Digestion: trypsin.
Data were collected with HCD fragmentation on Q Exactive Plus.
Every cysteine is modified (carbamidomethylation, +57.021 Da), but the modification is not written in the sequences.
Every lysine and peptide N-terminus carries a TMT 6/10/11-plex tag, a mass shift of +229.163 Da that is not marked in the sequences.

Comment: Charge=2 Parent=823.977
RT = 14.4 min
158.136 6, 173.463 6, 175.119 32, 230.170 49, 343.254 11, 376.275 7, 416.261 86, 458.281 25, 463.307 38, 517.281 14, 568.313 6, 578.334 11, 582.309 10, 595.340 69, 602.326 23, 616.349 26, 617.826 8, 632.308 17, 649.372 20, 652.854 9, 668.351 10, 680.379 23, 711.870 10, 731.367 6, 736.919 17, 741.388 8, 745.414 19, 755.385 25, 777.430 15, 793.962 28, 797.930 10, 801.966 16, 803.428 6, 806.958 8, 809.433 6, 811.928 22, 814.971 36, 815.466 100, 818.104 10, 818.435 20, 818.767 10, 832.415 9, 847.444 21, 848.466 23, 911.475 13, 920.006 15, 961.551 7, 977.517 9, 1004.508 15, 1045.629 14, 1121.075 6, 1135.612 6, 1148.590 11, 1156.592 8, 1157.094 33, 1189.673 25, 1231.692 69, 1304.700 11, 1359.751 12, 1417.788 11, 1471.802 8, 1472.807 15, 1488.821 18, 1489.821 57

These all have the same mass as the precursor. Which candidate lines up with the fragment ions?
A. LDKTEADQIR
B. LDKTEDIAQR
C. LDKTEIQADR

Select A (LDKTEADQIR).

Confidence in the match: 0.99
Annotation: y1 = 175.12, intact tag = 230.17, b1 = 343.25, y3 = 416.26, b2 = 458.28, y8^2 = 595.34, y5 = 602.33, b7^2 = 616.35, y9^2 = 652.85, b8^2 = 680.38, y6 = 731.37, b9^2 = 736.92, p-H2O^2 = 814.97, p-NH3^2 = 815.47, y7 = 832.42, b5 = 1045.63, y8 = 1189.67, b7 = 1231.69, y9 = 1304.70, b8 = 1359.75